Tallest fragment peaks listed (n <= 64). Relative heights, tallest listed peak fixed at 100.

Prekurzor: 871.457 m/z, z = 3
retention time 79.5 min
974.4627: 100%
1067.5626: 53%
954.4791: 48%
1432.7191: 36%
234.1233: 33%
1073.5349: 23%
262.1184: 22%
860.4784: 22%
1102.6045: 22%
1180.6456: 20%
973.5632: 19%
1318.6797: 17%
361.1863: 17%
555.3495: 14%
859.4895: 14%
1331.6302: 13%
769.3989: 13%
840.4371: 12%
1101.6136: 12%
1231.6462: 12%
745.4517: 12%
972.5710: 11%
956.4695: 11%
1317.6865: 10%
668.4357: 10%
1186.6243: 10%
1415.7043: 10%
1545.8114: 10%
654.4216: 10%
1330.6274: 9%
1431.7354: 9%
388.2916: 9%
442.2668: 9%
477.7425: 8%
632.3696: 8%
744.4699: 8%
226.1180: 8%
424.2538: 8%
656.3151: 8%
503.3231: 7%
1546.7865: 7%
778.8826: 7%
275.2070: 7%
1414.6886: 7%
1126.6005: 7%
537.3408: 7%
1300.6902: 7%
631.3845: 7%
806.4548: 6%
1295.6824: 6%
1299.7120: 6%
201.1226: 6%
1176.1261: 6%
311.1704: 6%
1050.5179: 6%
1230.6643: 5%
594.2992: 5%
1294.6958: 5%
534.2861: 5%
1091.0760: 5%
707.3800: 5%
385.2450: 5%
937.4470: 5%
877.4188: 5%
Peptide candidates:
1) NFVASHIANILNSEELDIQ[+0.9840]DLKK (prob. 85%)
2) NFVASHIANILN[+0.9840]SEELDIQDLKK (prob. 5%)
Chemical formula: C115H186N30O39 | Bonds covered: 19 of 22 | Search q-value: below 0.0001 | Protein: Apolipoprotein B-100 (APOB, P04114) | Location: 591-613 | Species: Homo sapiens | Order not fixed by the main ion series: N1-F2, S5-H6
Identified fragments, assuming the first: 234.1233 (a2), 262.1184 (b2), 275.2070 (y2), 361.1863 (b3), 388.2916 (y3), 477.7425 (b9 2+), 503.3231 (y4), 534.2861 (b10 2+), 632.3696 (y5), 656.3151 (b6), 745.4517 (y6), 769.3989 (b7), 840.4371 (b8), 860.4784 (y7), 937.4470 (b9-NH3), 954.4791 (b9), 973.5632 (y8), 1067.5626 (b10), 1091.0760 (y19 2+), 1102.6045 (y9), 1126.6005 (y20 2+), 1176.1261 (y21 2+), 1180.6456 (b11), 1231.6462 (y10), 1294.6958 (b12), 1318.6797 (y11), 1414.6886 (y12-H2O), 1415.7043 (y12-NH3), 1432.7191 (y12), 1545.8114 (y13)

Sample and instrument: Species of origin: Homo sapiens. Digest: trypsin. What were the spectra measured on? Q Exactive HF.